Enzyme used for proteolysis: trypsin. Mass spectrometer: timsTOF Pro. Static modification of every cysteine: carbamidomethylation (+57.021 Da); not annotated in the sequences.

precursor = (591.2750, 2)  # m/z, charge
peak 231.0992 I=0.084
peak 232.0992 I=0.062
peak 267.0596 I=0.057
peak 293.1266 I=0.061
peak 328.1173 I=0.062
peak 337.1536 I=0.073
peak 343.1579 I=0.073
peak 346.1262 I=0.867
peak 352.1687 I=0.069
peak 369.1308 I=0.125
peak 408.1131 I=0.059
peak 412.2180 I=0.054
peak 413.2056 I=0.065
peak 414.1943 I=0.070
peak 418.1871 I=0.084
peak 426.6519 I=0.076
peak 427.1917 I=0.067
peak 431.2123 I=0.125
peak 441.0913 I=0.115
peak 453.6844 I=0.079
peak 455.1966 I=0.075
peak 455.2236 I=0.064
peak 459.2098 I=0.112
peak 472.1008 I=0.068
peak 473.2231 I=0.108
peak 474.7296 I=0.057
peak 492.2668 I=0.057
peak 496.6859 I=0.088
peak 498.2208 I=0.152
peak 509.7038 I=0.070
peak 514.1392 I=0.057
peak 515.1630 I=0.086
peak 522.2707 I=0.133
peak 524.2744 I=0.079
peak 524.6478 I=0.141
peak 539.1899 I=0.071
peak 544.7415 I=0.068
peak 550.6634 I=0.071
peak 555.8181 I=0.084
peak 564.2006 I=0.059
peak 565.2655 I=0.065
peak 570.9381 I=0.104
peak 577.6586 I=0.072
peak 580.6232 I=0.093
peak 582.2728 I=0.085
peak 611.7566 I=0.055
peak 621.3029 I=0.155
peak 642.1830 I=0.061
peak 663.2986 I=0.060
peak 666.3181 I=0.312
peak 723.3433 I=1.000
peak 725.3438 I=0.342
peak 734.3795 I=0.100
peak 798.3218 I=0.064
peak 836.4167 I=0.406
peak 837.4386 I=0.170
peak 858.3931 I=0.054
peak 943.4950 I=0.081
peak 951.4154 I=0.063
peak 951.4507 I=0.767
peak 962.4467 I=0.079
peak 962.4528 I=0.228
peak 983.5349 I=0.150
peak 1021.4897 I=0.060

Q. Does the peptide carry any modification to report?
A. Yes - deamidation on Q8.

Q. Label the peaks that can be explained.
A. 522.27 y4; 666.32 y6; 723.34 y7; 836.42 y8; 951.45 y9; 231.10 b2; 346.13 b3; 459.21 b4; 328.12 b3-H2O; 498.22 b5-H2O; 431.21 a4; 582.27 precursor-H2O(2+)

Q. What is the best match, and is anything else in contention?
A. TEDLGGSQ[Deamidated]FAR, probable, 95%